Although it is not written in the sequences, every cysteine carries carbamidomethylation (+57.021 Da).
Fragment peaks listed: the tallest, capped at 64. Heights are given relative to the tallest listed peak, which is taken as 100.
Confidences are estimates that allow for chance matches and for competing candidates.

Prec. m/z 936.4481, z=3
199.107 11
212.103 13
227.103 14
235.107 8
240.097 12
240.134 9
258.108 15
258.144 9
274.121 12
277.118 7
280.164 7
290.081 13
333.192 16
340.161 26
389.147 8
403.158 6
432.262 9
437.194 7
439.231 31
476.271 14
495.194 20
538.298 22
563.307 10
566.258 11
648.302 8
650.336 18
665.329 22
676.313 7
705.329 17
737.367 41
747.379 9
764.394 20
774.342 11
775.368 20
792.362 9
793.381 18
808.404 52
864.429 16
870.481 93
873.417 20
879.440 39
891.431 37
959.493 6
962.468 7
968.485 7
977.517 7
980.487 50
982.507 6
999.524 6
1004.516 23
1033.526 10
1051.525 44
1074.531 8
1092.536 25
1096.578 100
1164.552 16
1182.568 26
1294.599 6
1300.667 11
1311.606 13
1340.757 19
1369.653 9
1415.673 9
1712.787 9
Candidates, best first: {"GHEGNPLSVLCEVDGFPEPNQVVWK": "very strong, 99%"}
PTMs: only the fixed ones
Molecular formula: C125H187N33O39S
Monoisotopic mass: 2806.3385 Da
Precursor mass error: -5.7 ppm
Explained intensity: 41%
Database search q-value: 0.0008
Species: Schistosoma mansoni
Interpreted peaks:
- y2, 333.192
- internal PNQ, 340.161
- internal CEV, 389.147
- y3, 432.262
- internal PNQV, 439.231
- b5, 495.194
- internal PNQVV, 538.298
- internal PEPNQ, 566.258
- b7, 705.329
- b8, 792.362
- y7, 870.481
- b9-H2O, 873.417
- b9, 891.431
- y8-NH3, 982.507
- y8, 999.524
- b10, 1004.516
- y9, 1096.578
- b11, 1164.552
- y11, 1300.667
Looks chimeric with: EKLCYVALDFEQEMATAASSSSLEK [z=3] - b2 258.144, y4 476.271, y6 650.336, y7 737.367, y8 808.404, b7 864.429, y9 879.440, b8 977.517, y10 980.487, y11 1051.525, b9 1092.536, y12 1182.568, y13 1311.606

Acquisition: The sample was taken from Schistosoma mansoni. Sample conditions: material: male posterior third (back end); time: adult, 45 days after mouse infection; sex: male. Proteolytic enzyme: trypsin.